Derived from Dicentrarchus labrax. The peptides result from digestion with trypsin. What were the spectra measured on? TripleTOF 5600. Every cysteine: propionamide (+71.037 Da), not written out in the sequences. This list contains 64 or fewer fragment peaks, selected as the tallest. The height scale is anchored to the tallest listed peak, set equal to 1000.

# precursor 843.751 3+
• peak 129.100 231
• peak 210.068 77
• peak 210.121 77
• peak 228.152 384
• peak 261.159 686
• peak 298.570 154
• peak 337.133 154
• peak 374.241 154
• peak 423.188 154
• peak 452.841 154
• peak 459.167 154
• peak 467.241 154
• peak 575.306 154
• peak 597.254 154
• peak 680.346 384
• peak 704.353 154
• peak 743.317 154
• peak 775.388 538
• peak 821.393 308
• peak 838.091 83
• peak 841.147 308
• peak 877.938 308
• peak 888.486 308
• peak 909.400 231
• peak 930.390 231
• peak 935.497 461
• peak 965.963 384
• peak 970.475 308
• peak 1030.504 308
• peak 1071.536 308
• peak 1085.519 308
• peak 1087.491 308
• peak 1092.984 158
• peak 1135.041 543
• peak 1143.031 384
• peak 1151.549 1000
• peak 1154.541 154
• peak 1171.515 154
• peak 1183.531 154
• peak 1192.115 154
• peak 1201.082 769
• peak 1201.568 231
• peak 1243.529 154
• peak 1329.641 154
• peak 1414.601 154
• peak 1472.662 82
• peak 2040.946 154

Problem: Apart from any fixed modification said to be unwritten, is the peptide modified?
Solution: Modifications to report: none.

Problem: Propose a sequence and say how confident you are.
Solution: {"KVQNELEEAEERADIAESQVNK": "99%"}

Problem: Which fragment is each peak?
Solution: y2 261.159, y5 575.306, y12²⁺ 680.346, y6 704.353, y7 775.388, b14²⁺ 821.393, prec-NH3³⁺ 838.091, b15²⁺ 877.938, y8 888.486, y17²⁺ 965.963, b8 970.475, y18²⁺ 1030.504, b19²⁺ 1085.519, b20²⁺ 1135.041, y20-NH3²⁺ 1143.031, y20²⁺ 1151.549, y21²⁺ 1201.082

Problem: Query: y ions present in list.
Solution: y2, y5, y6, y7, y8, y12, y17, y18, y20 and y21.